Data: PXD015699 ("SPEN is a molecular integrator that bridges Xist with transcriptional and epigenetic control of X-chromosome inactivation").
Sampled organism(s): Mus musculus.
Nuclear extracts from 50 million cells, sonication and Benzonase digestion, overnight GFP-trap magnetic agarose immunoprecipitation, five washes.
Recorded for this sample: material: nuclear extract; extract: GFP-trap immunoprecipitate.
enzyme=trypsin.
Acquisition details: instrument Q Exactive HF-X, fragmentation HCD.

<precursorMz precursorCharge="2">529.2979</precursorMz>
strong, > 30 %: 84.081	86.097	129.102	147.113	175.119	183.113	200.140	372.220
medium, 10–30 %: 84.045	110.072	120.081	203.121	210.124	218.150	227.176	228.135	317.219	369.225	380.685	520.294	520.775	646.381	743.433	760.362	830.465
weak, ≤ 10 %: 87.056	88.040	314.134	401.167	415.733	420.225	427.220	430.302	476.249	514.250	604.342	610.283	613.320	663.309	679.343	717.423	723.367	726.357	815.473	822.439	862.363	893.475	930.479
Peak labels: 84.045 = E-H2O immonium | 84.081 = K-NH3 immonium | 86.097 = L/I immonium | 129.102 = y1-H2O | 147.113 = y1 | 200.140 = a2 | 210.124 = b2-H2O | 218.150 = y2 | 228.135 = b2 | 314.134 = int. PSE | 317.219 = y3 | 372.220 = y7^2+ | 401.167 = int. SPSE | 415.733 = y8^2+ | 427.220 = int. PSEL | 430.302 = y4 | 520.294 = precursor-H2O^2+ | 610.283 = b6-H2O | 646.381 = y6 | 723.367 = b7-H2O | 743.433 = y7 | 822.439 = b8-H2O | 830.465 = y8 | 893.475 = b9-H2O
Suggested sequence: QVSPSELVAK
Chance of being right: 0.99
Modified residues: none
Elemental formula: C46H80N12O16
Calculated monoisotopic mass: 1056.5815 Da
Precursor error: -0.3 ppm
Matched intensity: 63%
From protein: BEN domain-containing protein 3 (Bend3, Q6PAL0)
Protein's organism: Mus musculus
Observed mass: 1056.581 Da
Order taken from the database: Q1-V2, S5-E6